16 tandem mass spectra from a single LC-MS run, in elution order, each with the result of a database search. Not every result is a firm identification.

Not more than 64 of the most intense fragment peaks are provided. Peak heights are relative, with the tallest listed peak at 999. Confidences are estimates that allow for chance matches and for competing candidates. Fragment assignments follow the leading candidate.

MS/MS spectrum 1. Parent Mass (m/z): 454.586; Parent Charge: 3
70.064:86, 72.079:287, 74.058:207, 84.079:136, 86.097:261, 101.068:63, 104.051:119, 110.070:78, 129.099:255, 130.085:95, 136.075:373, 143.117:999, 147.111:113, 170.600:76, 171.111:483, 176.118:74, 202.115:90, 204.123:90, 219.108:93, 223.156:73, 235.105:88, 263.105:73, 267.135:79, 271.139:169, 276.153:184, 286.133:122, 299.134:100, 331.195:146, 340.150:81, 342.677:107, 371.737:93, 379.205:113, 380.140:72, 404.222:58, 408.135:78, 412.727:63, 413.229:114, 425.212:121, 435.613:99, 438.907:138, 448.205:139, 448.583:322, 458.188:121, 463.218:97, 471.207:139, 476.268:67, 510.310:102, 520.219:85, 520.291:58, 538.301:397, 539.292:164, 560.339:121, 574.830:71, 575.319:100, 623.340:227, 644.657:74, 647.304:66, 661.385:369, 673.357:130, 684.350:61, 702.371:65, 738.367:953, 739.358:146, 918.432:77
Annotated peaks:
- y1, 147.111
- y4^2+, 223.156
- y5, 560.339
- y6, 661.385
- y6^2+, 331.195
- y7^2+, 412.727
- y11^2+, 574.830
- b3, 271.139
- b3^2+, 136.075
- b5, 425.212
- b6, 538.301
- y1-NH3, 130.085
- y7-NH3^2+, 404.222
- b6-H2O, 520.291
- b7-NH3^2+, 342.677
- p-H2O^3+, 448.583
- int(PGLYTD), 647.304
- imm. P, 70.064
- imm. L/I, 86.097
Best candidate: (fo)-GKGPGLYTDIGKK
Reliability: strong
Lower-ranked matches: none in contention
Calculated monoisotopic mass: 1360.7351 Da
Bonds covered: 8 of 12
Protein match: Mitochondrial outer membrane protein porin of 34 kDa (L484_001516, W9QZM5)

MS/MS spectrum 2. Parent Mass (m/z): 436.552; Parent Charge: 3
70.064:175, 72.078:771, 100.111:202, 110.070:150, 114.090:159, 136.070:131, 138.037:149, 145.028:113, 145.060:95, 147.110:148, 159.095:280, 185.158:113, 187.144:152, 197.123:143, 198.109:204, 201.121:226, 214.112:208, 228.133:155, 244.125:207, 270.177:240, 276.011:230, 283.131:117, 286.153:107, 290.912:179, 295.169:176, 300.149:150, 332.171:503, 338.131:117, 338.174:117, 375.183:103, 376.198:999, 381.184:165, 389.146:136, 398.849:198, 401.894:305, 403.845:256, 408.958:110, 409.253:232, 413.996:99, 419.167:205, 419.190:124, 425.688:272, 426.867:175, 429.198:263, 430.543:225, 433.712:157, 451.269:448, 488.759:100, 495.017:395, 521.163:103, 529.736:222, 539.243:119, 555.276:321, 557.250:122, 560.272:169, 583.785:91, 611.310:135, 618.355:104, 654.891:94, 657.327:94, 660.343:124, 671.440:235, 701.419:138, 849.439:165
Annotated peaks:
- y3, 451.269
- y5^2+, 376.198
- y6^2+, 433.712
- y8^2+, 555.276
- y9^2+, 583.785
- b5, 557.250
- b7^2+, 429.198
- y4-NH3^2+, 286.153
- y7-H2O^2+, 488.759
- b5-H2O, 539.243
- a1, 114.090
- p-H2O^3+, 430.543
- imm. H, 110.070
Best candidate: (fo)-LGDKDYHLYR
Reliability: strong
Lower-ranked matches: none in contention
Calculated monoisotopic mass: 1306.6306 Da
Bonds covered: 5 of 9
Protein match: Protein groES (L484_013551, W9R2W1)

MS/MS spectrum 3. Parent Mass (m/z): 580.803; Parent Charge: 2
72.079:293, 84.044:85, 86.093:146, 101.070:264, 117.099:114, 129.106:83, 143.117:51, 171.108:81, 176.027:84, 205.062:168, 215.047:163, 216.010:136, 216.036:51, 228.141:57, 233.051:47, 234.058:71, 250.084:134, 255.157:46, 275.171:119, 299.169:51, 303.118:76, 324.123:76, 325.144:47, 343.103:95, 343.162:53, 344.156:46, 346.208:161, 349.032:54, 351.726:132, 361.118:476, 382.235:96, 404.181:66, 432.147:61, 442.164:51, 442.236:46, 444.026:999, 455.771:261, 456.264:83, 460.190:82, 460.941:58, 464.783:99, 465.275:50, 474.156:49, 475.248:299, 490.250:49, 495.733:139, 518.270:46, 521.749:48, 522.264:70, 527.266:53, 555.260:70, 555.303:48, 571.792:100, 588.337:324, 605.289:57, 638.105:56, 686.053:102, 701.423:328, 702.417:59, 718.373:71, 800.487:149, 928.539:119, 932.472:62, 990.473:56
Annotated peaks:
- y3, 275.171
- y4, 346.208
- y5, 475.248
- y6, 588.337
- y7, 701.423
- y8, 800.487
- y9^2+, 465.275
- b3, 361.118
- b4, 460.190
- y9-H2O^2+, 456.264
- b3-H2O, 343.103
- b5-H2O, 555.260
- p-H2O^2+, 571.792
- imm. V, 72.079
- imm. E-H2O, 84.044
Best candidate: C(cam)AQ(deam)VLLEAGAK
Reliability: strong
Lower-ranked matches: none in contention
Calculated monoisotopic mass: 1159.5907 Da
Bonds covered: 7 of 10
Protein match: Ankyrin repeat domain-containing protein 2 (L484_013768, W9QLS3)

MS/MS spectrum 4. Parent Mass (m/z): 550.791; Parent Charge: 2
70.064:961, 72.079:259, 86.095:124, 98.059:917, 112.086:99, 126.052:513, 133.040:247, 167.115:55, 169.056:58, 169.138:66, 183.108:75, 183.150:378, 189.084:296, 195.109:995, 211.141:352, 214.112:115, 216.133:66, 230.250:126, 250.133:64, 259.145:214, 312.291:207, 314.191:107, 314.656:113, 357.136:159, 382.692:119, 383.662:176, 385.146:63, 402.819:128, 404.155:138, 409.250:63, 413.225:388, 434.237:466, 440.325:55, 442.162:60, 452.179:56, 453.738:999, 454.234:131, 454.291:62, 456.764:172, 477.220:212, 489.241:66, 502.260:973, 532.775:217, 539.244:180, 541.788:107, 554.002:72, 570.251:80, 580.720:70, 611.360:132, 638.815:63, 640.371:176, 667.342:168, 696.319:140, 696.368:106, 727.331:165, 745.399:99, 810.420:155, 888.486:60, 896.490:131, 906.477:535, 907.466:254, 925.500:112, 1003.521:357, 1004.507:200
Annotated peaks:
- y4, 434.237
- y6, 696.319
- y8, 906.477
- y8^2+, 453.738
- y9, 1003.521
- y9^2+, 502.260
- b2, 195.109
- b6, 667.342
- y2-NH3, 259.145
- a2, 167.115
- p-H2O^2+, 541.788
- int(PL-CO), 183.150
- int(PL), 211.141
- imm. P, 70.064
- imm. L/I, 86.095
- imm. R-NH3, 112.086
Best candidate: PPPLFDGTTR
Reliability: very weak
Lower-ranked matches: none in contention

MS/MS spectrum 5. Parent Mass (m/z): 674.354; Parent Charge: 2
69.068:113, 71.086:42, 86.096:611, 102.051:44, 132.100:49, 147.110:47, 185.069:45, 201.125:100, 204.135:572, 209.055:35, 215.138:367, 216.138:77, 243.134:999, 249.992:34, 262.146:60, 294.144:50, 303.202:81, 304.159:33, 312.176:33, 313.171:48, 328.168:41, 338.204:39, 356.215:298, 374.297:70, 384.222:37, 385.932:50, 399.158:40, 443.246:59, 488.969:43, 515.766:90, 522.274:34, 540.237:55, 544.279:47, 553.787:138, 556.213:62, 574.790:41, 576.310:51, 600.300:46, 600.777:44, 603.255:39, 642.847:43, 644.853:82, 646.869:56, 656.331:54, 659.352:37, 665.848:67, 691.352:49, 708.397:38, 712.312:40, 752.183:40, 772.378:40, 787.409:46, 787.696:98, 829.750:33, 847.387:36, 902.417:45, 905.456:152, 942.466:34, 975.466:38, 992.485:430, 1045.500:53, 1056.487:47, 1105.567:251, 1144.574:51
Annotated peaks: no assignments
Best candidate: unassigned

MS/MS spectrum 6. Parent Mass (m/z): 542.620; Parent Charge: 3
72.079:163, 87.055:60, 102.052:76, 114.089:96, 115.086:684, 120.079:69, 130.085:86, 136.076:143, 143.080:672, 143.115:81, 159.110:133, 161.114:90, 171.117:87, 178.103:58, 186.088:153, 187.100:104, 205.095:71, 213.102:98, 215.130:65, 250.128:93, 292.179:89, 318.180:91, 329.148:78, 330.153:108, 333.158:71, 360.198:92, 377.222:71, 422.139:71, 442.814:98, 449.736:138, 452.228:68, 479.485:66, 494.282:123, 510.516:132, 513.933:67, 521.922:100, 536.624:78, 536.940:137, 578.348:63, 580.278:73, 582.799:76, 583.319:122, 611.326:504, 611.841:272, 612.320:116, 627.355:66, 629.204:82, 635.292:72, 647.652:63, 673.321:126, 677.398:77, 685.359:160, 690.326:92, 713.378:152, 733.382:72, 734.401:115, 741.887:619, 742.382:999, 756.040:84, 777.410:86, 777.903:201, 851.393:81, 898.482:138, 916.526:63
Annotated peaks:
- y5^2+, 360.198
- y10^2+, 611.326
- y12^2+, 713.378
- y13^2+, 741.887
- y14^2+, 777.410
- b2, 143.080
- y13-NH3^2+, 733.382
- a2, 115.086
- int(AGG), 186.088
- int(AFN), 333.158
- imm. N, 87.055
- imm. F, 120.079
- imm. Y, 136.076
- y13^2+ iso1, 742.382
Best candidate: AAGGFGAFNIYQRPR as its M+1 isotope
Reliability: moderate
Lower-ranked matches: none in contention

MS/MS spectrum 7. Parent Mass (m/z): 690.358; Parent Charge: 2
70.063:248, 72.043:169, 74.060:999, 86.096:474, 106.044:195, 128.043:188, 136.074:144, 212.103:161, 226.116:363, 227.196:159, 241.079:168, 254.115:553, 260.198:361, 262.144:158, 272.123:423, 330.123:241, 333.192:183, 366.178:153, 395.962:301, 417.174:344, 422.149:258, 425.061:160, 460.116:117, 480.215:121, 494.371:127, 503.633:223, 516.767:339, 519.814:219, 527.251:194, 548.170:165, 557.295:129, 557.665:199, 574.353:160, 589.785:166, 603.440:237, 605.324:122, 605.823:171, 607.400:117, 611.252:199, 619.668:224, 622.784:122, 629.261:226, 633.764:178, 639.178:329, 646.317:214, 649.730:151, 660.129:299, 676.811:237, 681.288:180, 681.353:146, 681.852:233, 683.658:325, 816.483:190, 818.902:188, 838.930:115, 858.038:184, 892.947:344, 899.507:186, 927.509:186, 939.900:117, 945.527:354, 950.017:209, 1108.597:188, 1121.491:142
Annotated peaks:
- y2, 260.198
- y5, 574.353
- y7, 816.483
- y8, 945.527
- y9, 1108.597
- y10^2+, 605.324
- b3, 272.123
- y8-H2O, 927.509
- b3-H2O, 254.115
- b4-H2O, 417.174
- a1, 72.043
- p-H2O^2+, 681.353
- p-NH3^2+, 681.852
- imm. T, 74.060
- imm. L/I, 86.096
- imm. Y, 136.074
- y10^2+ iso1, 605.823
Best candidate: (fo)-AATYEEIKDAIK
Reliability: weak
Lower-ranked matches: none in contention

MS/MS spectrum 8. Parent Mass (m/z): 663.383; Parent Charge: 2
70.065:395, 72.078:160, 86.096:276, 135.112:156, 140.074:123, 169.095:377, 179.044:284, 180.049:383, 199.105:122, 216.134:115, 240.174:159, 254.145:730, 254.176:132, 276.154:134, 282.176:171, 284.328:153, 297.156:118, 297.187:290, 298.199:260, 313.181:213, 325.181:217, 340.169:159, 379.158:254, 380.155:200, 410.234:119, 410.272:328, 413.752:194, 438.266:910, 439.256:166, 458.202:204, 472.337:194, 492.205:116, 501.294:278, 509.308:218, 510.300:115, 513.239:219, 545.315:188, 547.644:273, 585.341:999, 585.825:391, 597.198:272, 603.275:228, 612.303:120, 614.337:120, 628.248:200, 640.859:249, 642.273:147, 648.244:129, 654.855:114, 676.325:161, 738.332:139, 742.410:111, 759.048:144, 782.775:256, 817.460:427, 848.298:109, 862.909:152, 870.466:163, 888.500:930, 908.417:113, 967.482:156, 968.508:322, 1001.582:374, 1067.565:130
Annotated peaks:
- y8, 817.460
- y9, 888.500
- y10, 1001.582
- y10^2+, 501.294
- y12^2+, 585.341
- b3, 254.145
- b4, 325.181
- b5, 438.266
- b6, 509.308
- imm. P, 70.065
- imm. V, 72.078
- imm. L/I, 86.096
Best candidate: VGPALACGNAIVIK
Reliability: very weak
Lower-ranked matches: none in contention

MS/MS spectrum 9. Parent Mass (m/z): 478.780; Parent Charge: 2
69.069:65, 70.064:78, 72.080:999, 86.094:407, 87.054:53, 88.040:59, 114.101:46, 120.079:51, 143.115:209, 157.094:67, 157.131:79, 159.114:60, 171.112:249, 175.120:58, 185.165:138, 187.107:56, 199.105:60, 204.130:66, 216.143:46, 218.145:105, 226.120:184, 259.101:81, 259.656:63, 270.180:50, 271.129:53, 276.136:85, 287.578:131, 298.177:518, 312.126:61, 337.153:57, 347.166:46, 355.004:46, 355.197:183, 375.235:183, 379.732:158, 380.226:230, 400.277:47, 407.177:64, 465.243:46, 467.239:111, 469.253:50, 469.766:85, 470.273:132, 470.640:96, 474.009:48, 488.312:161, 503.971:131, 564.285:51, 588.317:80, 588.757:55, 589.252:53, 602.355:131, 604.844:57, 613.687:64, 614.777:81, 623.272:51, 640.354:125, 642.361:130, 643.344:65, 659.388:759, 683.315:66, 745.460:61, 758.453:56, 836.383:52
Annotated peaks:
- y1, 175.120
- y3, 375.235
- y4, 488.312
- y5, 602.355
- y6, 659.388
- y7, 758.453
- y7^2+, 379.732
- b2, 199.105
- b3, 298.177
- b4, 355.197
- y6-NH3, 642.361
- a2, 171.112
- a3, 270.180
- p-H2O^2+, 469.766
- p-NH3^2+, 470.273
- imm. V, 72.080
- imm. L/I, 86.094
- imm. N, 87.054
Best candidate: (fo)-GLVGNIISR
Reliability: strong
Lower-ranked matches: none in contention
Calculated monoisotopic mass: 955.5451 Da
Bonds covered: 6 of 8
Protein match: Nucleoside diphosphate kinase (L484_001634, W9SL33)

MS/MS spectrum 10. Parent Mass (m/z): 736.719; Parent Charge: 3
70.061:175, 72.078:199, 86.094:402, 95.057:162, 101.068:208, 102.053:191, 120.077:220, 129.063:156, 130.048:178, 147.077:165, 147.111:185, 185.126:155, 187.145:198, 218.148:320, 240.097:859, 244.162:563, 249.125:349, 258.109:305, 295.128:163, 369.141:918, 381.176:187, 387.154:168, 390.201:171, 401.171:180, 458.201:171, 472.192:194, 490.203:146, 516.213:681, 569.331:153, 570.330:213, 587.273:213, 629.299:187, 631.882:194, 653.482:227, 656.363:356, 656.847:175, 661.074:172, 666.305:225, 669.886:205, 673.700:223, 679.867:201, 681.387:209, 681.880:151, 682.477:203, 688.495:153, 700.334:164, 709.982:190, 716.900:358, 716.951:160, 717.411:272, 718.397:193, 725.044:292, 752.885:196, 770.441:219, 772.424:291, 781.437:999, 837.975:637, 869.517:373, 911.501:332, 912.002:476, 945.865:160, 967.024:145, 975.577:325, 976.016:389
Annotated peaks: no assignments
Best candidate: not identified

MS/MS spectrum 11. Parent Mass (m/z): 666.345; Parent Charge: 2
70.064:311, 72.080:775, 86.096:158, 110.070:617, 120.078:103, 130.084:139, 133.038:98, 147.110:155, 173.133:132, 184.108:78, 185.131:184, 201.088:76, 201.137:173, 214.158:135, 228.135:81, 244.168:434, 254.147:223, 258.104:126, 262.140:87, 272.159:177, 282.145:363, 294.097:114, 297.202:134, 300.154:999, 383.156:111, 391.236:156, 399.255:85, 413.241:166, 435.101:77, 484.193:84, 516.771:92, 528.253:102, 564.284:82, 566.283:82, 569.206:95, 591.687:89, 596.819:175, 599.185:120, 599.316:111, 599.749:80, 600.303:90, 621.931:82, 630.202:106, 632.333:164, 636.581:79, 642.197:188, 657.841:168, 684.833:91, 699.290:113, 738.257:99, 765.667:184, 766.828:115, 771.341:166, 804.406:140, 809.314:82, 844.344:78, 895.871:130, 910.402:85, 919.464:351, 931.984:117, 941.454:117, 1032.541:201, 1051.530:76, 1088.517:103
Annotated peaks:
- y1, 147.110
- y2, 244.168
- y9, 919.464
- y10, 1032.541
- y10^2+, 516.771
- b2, 185.131
- b3, 300.154
- b4, 413.241
- b11, 1088.517
- y1-NH3, 130.084
- b3-H2O, 282.145
- a3, 272.159
- p-NH3^2+, 657.841
- imm. P, 70.064
- imm. L/I, 86.096
Best candidate: ALDIGEDPAALPK with a sodium ion in place of a proton (+21.982 Da); the site is not settled
Reliability: very weak
Lower-ranked matches: none in contention

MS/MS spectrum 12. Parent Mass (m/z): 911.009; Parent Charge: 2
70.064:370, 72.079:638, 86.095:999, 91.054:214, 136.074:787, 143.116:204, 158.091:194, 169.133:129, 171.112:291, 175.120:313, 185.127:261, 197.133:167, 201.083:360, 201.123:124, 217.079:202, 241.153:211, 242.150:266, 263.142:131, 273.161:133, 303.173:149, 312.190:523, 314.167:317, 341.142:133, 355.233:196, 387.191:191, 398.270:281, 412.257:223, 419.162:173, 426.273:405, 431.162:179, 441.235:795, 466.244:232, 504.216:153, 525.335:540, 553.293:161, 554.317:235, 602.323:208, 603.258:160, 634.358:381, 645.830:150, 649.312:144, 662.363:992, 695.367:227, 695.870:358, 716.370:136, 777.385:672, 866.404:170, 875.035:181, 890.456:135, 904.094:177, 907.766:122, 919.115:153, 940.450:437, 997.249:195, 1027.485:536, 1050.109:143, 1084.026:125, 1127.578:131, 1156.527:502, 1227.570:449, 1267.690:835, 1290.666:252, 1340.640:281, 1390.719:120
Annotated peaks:
- y1, 175.120
- y5, 602.323
- y12, 1267.690
- y12^2+, 634.358
- b2, 241.153
- b3, 312.190
- b4, 441.235
- b5, 554.317
- y1-NH3, 158.091
- int(PEGG), 341.142
- int(PEGGVL), 553.293
- imm. P, 70.064
- imm. V, 72.079
- imm. L/I, 86.095
Best candidate: (fo)-LVAELPEGGVLLLENAR
Reliability: weak
Lower-ranked matches: none in contention

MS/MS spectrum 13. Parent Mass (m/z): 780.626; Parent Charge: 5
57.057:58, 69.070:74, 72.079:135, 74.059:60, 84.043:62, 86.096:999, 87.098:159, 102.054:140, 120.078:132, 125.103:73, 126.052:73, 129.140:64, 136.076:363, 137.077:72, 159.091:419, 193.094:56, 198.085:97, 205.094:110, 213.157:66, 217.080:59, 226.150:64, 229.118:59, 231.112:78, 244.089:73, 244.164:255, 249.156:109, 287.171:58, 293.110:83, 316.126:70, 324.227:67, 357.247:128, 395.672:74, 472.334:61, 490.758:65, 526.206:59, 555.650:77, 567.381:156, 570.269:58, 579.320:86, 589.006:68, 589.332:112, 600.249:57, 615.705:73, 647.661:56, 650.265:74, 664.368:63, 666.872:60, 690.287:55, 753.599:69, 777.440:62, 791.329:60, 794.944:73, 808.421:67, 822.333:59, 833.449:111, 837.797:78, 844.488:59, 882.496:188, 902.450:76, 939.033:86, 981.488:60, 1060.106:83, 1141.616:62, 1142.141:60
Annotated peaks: no assignments
Best candidate: not identified

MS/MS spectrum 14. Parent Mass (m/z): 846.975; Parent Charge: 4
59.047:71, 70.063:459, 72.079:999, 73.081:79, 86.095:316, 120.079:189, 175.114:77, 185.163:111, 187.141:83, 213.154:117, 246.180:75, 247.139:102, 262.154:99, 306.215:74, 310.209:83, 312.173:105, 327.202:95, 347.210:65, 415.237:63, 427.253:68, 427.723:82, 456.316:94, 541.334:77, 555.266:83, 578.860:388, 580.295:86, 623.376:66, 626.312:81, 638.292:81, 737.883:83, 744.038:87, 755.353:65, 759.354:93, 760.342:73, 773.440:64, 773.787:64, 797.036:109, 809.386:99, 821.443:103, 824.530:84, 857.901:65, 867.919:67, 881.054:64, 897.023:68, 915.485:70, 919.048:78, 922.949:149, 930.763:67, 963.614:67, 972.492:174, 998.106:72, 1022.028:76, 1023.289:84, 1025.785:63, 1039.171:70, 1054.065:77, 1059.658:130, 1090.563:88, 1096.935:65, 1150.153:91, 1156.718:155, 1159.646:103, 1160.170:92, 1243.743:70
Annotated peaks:
- y2, 246.180
- y4, 456.316
- y9, 1059.658
- y10, 1156.718
- y10^2+, 578.860
- y11, 1243.743
- b3, 327.202
- b5, 541.334
- a2, 185.163
- int(PSQDVV), 626.312
- imm. P, 70.063
- imm. V, 72.079
- imm. L/I, 86.095
- imm. F, 120.079
Best candidate: IVNTLNEGQVPSQDVVEVVVSPPFVFLPLVK with a sodium ion in place of a proton (+21.982 Da) (unlocalised)
Reliability: weak
Lower-ranked matches: none in contention

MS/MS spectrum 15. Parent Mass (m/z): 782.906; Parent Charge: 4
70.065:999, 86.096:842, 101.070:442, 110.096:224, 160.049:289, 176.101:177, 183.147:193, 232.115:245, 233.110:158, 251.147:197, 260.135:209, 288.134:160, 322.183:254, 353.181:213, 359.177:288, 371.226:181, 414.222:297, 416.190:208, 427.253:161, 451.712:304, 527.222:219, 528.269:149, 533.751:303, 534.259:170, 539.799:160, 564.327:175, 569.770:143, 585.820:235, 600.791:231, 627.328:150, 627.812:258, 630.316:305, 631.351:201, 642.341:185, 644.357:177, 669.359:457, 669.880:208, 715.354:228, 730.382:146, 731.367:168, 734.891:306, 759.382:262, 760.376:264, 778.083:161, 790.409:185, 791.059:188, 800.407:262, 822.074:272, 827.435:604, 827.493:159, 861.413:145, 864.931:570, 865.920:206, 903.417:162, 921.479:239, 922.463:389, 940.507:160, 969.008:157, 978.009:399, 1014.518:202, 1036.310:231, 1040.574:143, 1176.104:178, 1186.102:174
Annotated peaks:
- y7, 730.382
- y8, 827.435
- y8^2+, 414.222
- y9, 940.507
- y15^2+, 865.920
- y16^2+, 922.463
- b3, 359.177
- b6, 759.382
- b9, 1014.518
- imm. P, 70.065
- imm. L/I, 86.096
- imm. Q, 101.070
Best candidate: VMQTWLPASSALLEMMVYHLPS(fo)PATAQK
Reliability: very weak
Lower-ranked matches: VMQTWLPASSALLEMMVYHLPSPAT(fo)AQK - very weak; VMQTWLPASSALLEMMVYHLPSPATAQK(fo) - very weak
The peaks do not settle the modification site.

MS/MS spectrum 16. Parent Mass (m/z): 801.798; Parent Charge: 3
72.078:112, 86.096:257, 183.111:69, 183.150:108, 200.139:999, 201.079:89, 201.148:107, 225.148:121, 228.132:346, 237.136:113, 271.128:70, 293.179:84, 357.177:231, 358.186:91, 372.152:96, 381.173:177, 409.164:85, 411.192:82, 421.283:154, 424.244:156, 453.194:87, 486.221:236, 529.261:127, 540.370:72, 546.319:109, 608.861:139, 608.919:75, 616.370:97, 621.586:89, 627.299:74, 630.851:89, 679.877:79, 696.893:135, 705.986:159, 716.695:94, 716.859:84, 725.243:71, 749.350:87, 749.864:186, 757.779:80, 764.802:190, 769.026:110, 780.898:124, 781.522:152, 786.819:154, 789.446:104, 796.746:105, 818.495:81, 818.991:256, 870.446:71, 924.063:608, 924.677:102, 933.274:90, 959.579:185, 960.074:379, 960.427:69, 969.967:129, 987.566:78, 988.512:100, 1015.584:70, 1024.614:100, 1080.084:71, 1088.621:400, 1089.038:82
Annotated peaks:
- y9, 987.566
- y15^2+, 818.991
- y17^2+, 924.063
- y18^2+, 959.579
- y20^2+, 1088.621
- b2, 228.132
- b3, 357.177
- b4, 486.221
- y19-NH3^2+, 1015.584
- a2, 200.139
- int(PLPL), 421.283
- imm. L/I, 86.096
- y18^2+ iso1, 960.074
Best candidate: NIQ(deam)EAPLPLNVILSISHAVFVK
Reliability: moderate
Lower-ranked matches: none in contention

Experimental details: Material from Morus alba was analysed. Lyophilized cells washed, phenol protein extraction, methanol/ammonium acetate precipitation, trypsin digestion, C18 cleanup; Agilent 1290 UHPLC with AdvanceBio Peptide mapping column, 3-40% ACN gradient, 6550 iFunnel Q-TOF, Auto MS/MS top 20, label-free. Experimental condition: material: suspension culture cells; extract: total protein, phenol extraction, tryptic digest; time: 24 h. The protein sample was treated with trypsin for digestion. The peptide ions were fragmented by CID; the mass spectrometer was 6550 iFunnel Q-TOF LC/MS.